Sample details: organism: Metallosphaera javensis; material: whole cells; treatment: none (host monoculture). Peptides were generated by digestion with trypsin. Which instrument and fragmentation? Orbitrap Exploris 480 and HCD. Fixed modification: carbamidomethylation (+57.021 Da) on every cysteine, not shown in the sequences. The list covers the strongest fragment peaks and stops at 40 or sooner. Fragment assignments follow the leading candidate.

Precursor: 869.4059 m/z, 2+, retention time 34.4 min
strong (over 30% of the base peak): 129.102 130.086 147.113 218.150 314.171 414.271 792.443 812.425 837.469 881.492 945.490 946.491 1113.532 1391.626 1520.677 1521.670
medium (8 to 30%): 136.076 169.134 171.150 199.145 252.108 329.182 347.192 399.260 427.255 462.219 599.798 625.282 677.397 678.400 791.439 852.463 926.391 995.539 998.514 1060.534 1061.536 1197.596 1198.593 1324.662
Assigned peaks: y1+ +K 147.113; y2+ +A 218.150; y3+ +E 347.192; y4+ +D 462.219; y5+ +Y 625.282; y7+ +WD 926.391; b7+ 812.425; b8+ +W 998.514; b9+ +D 1113.532; b11+ +YD 1391.626; b12+ +E 1520.677; y1-H2O+ 129.102; y1-NH3+ 130.086; y3-H2O+ 329.182; imm(Y) 136.076; b12+ iso1 1521.670
Peptide call: ILRDQADWDYDEAK
Assignment confidence: near certain, 99%
Molecular formula: C76H112N20O27 | Error: -1.9 ppm | Intensity explained: 51% | Bond coverage: 7 of 13 | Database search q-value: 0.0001 | Residues the ladder does not order: I1-D7